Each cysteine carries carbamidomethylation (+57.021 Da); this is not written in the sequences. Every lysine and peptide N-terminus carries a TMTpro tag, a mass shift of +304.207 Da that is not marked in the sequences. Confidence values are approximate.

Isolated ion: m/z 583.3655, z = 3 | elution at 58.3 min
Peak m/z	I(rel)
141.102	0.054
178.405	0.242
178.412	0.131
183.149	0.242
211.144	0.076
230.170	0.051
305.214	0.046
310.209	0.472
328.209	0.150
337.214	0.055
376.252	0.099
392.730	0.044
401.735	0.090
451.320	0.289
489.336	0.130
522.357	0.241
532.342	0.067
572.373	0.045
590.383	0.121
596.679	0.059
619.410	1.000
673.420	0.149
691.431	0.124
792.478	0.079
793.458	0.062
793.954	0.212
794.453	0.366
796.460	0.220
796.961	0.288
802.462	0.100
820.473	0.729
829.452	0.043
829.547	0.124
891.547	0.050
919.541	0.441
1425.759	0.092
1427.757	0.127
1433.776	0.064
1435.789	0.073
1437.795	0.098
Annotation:
| m/z | ion |
|---|---|
| 619.41 | y3 |
| 820.47 | b5 |
| 310.21 | y3^2 |
| 919.54 | b6 |
| 451.32 | y1 |
| 183.15 | int PI-CO |
| 522.36 | y2 |
| 673.42 | b4-H2O |
| 489.34 | b2 |
| 691.43 | b4 |
| 829.55 | y5 |
| 590.38 | b3 |
| 802.46 | b5-H2O |
| 376.25 | b1 |
| 792.48 | a5 |
| 211.14 | int PI |
| 891.55 | a6 |
| 305.21 | tag ion |
| 572.37 | b3-H2O |
Top hit: ALTTEVPIPAK (confidence 0.99)
Modified residues: only the fixed ones
Molecular formula: C68[13C]14H140N14[15N]4O22
Calculated mass: 1747.0741 Da
Precursor mass error: +0.3 ppm
Matched intensity: 64%
Bond coverage: 9 of 10
Protein: Isoform 4 of Host cell factor 1 (HCFC1, P51610-4)
Observed mass: 1747.075 Da
Stretches of unproven order: P7-I8

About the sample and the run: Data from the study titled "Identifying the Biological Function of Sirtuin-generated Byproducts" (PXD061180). Organism of origin: Homo sapiens. Sample conditions: strain: HCT116; material: cell lysate; extract: soluble fraction after 48-58 °C heat gradient; multiplexed treatments: water control, O-acetyl-ADP-ribose, ADP-ribose, nicotinamide, NAD, AMP (1 mM each). Cleavage enzyme: trypsin. Instrument: Orbitrap Fusion Lumos; fragmentation: HCD.